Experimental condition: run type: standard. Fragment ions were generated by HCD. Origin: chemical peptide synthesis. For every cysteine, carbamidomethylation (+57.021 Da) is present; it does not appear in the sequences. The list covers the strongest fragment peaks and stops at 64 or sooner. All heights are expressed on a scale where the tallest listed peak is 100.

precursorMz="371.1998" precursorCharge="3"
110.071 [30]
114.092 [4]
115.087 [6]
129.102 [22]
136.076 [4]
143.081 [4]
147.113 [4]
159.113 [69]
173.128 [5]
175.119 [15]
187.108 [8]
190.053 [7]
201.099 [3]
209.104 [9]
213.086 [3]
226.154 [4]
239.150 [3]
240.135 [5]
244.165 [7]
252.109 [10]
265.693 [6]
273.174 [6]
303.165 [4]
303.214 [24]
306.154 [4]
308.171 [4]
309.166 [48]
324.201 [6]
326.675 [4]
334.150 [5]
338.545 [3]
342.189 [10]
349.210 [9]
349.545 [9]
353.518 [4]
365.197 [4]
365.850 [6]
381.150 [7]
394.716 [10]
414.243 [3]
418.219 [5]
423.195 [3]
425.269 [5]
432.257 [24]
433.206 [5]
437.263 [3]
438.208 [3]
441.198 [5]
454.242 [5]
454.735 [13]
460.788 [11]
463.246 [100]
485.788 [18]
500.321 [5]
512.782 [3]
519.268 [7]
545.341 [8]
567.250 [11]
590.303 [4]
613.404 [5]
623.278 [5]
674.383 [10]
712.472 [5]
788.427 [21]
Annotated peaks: 175.119 [y1 +R] | 303.214 [y2 +K] | 432.257 [y3 +E] | 545.341 [y4 +L] | 273.174 [y4++] | 674.383 [y5 +E] | 788.427 [y6 +N] | 394.716 [y6++] | 463.246 [y7++ +H] | 309.166 [y7+++] | 512.782 [y8++ +V] | 342.189 [y8+++] | 187.108 [b2 +SV] | 438.208 [b4 +HN] | 567.250 [b5 +E] | 414.243 [y3-H2O] | 454.242 [y7-H2O++] | 454.735 [y7-NH3++] | 306.154 [b3-H2O] | 159.113 [a2] | 365.197 [p-H2O+++] | 252.109 [internal-HN] | 381.150 [internal-HNE] | 110.071 [immonium H]
Proposed sequence: SVHNELEKR
Confidence in the match: very high, 99%
Competing matches: n/a
Modifications: none; Explained intensity: 65%; Cleavages seen: 8 of 8; Measured neutral mass: 1110.578 Da; Order not fixed by the main ion series: none